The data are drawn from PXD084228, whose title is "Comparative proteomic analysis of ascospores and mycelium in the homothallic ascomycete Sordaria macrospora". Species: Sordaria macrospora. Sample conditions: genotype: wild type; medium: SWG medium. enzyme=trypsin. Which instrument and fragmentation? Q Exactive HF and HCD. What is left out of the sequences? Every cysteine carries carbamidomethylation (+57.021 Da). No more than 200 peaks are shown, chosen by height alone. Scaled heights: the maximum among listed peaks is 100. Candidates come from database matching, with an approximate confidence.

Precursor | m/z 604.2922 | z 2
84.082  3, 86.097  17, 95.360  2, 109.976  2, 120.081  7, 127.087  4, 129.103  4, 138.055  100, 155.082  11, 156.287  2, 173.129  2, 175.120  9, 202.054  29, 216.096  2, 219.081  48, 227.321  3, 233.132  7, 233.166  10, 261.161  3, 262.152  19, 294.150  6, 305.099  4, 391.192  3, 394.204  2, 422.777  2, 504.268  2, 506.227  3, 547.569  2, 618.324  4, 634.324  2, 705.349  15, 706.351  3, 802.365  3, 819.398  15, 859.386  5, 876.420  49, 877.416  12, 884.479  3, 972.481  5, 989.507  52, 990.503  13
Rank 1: AM(ox)LGNSNLESR - 99%
Precursor error: +2.9 ppm; Explained intensity: 57%; Backbone bonds with an ion: 8 of 10; Protein match: N-acetyltransferase domain-containing protein (SMACR_01258, A0A8S8ZUM6); Location: 486-496; Organism: Sordaria macrospora
Interpreted peaks:
imm. L/I 86.097
b2-CH4SO 155.082
y1 175.120
b2 219.081
y2 262.152
y3 391.192
y5 618.324
y6 705.349
y6+i 706.351
y7-NH3 802.365
y7 819.398
y8-NH3 859.386
y8 876.420
y8+i 877.416
y9-NH3 972.481
y9 989.507
y9+i 990.503